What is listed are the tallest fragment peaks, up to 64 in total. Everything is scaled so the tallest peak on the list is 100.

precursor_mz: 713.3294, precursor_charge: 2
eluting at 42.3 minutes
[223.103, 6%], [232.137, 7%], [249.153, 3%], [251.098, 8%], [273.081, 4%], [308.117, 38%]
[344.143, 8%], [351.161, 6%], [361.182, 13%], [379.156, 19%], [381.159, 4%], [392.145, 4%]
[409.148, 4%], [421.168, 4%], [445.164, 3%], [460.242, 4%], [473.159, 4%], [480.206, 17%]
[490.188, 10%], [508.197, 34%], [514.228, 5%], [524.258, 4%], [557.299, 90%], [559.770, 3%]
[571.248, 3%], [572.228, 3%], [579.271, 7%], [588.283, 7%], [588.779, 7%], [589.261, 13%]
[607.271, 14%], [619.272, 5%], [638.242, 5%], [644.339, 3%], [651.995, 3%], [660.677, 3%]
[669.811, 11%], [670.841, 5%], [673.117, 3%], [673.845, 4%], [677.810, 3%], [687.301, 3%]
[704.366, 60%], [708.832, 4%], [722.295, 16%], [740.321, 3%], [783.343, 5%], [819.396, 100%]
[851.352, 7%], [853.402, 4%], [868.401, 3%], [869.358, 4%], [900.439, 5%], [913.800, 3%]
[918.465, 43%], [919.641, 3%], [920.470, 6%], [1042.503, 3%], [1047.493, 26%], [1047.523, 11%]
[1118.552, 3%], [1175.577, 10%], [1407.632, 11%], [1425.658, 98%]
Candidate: SYGAEVDFPVEGR
Assignment confidence: 99%
Mods: none; Error: -9.1 ppm; Cleavages seen: 11 of 12; Observed mass: 1424.644 Da
Marked peaks:
[223.103, 6%] <a2>, [232.137, 7%] <y2>, [249.153, 3%] <unknown>, [251.098, 8%] <b2>, [273.081, 4%] <unknown>, [308.117, 38%] <b3>
[344.143, 8%] <EVD internal>, [351.161, 6%] <a4>, [361.182, 13%] <y3>, [379.156, 19%] <b4>, [381.159, 4%] <unknown>, [392.145, 4%] <unknown>
[409.148, 4%] <unknown>, [421.168, 4%] <YGAE internal>, [445.164, 3%] <unknown>, [460.242, 4%] <y4>, [473.159, 4%] <unknown>, [480.206, 17%] <a5>
[490.188, 10%] <b5-H2O>, [508.197, 34%] <b5>, [514.228, 5%] <unknown>, [524.258, 4%] <y9^2>, [557.299, 90%] <y5>, [559.770, 3%] <y10^2>
[571.248, 3%] <unknown>, [572.228, 3%] <unknown>, [579.271, 7%] <y11-H2O^2>, [588.283, 7%] <y11^2>, [588.779, 7%] <y11^2+i>, [589.261, 13%] <b6-H2O>
[607.271, 14%] <b6>, [619.272, 5%] <unknown>, [638.242, 5%] <unknown>, [644.339, 3%] <unknown>, [651.995, 3%] <unknown>, [660.677, 3%] <unknown>
[669.811, 11%] <y12^2>, [670.841, 5%] <unknown>, [673.117, 3%] <unknown>, [673.845, 4%] <unknown>, [677.810, 3%] <unknown>, [687.301, 3%] <unknown>
[704.366, 60%] <y6>, [708.832, 4%] <unknown>, [722.295, 16%] <b7>, [740.321, 3%] <unknown>, [783.343, 5%] <unknown>, [819.396, 100%] <y7>
[851.352, 7%] <b8-H2O>, [853.402, 4%] <unknown>, [868.401, 3%] <unknown>, [869.358, 4%] <b8>, [900.439, 5%] <y8-H2O>, [913.800, 3%] <unknown>
[918.465, 43%] <y8>, [919.641, 3%] <unknown>, [920.470, 6%] <unknown>, [1042.503, 3%] <unknown>, [1047.493, 26%] <b10-H2O>, [1047.523, 11%] <y9>
[1118.552, 3%] <y10>, [1175.577, 10%] <y11>, [1407.632, 11%] <unknown>, [1425.658, 98%] <prec>

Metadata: The proteins were cleaved with trypsin.